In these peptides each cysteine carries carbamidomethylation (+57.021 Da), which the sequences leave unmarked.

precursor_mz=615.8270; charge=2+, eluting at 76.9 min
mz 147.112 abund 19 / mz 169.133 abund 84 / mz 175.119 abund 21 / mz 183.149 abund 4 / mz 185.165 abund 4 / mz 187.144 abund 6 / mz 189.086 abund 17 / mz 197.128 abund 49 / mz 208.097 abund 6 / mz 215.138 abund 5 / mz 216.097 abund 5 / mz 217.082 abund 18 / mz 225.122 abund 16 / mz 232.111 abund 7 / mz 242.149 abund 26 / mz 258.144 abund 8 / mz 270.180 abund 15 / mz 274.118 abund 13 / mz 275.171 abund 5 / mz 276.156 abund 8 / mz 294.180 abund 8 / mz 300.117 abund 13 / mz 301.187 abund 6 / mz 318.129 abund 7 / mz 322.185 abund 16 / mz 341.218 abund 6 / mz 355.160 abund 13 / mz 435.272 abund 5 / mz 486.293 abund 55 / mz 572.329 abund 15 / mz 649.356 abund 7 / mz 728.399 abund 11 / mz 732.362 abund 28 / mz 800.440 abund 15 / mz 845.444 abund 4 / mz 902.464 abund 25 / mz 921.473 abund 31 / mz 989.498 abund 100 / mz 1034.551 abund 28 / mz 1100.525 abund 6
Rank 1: LQSGICHLFR - high
Molecular formula: C54H87N17O14S; Calculated mass: 1229.6339 Da; Mass error: +4.5 ppm; Bond coverage: 8 of 9; Organism: Homo sapiens
Fragment assignments:
- y1, 175.12
- y2, 322.19
- y3, 435.27
- y4, 572.33
- y5, 732.36
- y6, 845.44
- y7, 902.46
- y8, 989.50
- b2, 242.15
- y9-NH3, 1100.53
- b2-NH3, 225.12
- a3, 301.19
- int. SGI, 258.14

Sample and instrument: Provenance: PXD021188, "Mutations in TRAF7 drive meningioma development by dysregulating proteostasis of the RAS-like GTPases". Sample from Homo sapiens. Conditions of this sample: material: primary meningeal cells; extract: tryptic digest, total proteome. The proteins were cleaved with trypsin. The instrument in this experiment was Q Exactive HF.